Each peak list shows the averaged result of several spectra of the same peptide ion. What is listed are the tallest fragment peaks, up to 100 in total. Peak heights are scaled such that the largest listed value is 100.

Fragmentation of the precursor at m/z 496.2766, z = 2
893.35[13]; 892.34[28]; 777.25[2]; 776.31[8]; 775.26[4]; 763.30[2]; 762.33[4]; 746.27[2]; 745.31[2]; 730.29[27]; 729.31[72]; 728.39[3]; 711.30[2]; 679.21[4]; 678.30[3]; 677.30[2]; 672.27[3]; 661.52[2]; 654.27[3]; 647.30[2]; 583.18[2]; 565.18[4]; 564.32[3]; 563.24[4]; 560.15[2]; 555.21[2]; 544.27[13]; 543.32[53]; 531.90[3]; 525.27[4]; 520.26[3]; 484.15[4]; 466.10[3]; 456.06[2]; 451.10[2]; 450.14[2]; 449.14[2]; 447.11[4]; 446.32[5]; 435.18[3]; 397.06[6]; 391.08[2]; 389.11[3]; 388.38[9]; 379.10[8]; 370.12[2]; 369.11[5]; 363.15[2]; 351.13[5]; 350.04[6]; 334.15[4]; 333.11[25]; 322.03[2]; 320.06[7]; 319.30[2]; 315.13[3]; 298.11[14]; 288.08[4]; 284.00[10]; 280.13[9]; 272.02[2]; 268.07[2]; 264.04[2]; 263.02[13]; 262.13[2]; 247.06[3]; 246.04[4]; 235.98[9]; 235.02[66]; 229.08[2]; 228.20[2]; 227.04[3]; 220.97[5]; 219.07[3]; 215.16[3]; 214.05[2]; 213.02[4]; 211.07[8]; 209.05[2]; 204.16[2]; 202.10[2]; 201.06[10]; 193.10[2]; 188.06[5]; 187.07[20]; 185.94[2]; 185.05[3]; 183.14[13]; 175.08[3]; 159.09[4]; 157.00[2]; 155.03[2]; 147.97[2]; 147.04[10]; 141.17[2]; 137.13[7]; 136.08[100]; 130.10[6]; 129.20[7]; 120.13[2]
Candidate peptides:
1) VYGEPISVK: firm
Mods: none; Chemical formula: C46H74N10O14; Calculated monoisotopic mass: 990.5386 Da; Explained intensity: 58%; Bonds covered: 7 of 8; Stretches of unproven order: P5-I6
What each peak is: 136.08 Y immonium; 147.04 y1; 229.08 y2-NH3; 235.02 a2; 246.04 y2; 263.02 b2; 315.13 y3-H2O; 320.06 b3; 333.11 y3; 449.14 b4; 525.27 y5-H2O; 543.32 y5; 544.27 y5 iso1; 654.27 y6-H2O; 672.27 y6; 711.30 y7-H2O; 729.31 y7; 730.29 y7 iso1; 892.34 y8; 893.35 y8 iso1

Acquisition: The specimen is from Zea mays. The data were collected using HCD fragmentation. Low-resolution MS/MS; allow 0.5 m/z on fragment masses.